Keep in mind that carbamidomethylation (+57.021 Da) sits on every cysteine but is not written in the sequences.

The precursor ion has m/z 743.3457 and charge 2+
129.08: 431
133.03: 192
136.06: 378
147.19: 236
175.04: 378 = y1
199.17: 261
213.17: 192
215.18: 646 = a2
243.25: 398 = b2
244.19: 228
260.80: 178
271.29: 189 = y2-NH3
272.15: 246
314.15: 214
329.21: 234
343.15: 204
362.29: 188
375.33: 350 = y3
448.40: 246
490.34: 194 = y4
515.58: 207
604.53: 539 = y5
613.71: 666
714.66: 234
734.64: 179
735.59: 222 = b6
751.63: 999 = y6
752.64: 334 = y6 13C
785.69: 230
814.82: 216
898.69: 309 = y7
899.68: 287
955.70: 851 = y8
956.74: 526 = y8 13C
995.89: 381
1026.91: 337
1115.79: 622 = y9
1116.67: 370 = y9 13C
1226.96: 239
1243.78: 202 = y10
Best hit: LEQCGFFNDSIR
Posterior probability: 0.99
Modifications: only the fixed ones
Chemical formula: C64H96N18O21S
Monoisotopic mass: 1484.6718 Da
Intensity explained: 53%
Cleavages seen: 9 of 11
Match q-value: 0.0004

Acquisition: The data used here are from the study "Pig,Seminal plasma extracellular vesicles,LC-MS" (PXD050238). The origin of the sample is Sus scrofa domesticus. Conditions of this sample: strain: Yorkshire; material: seminal plasma extracellular vesicles; extract: ultracentrifugation-isolated vesicles, urea lysis, FASP trypsin digest. The protein sample was treated with trypsin for digestion. Fragmentation by HCD; spectra measured on Orbitrap Fusion. Low-resolution MS/MS; allow 0.5 m/z on fragment masses.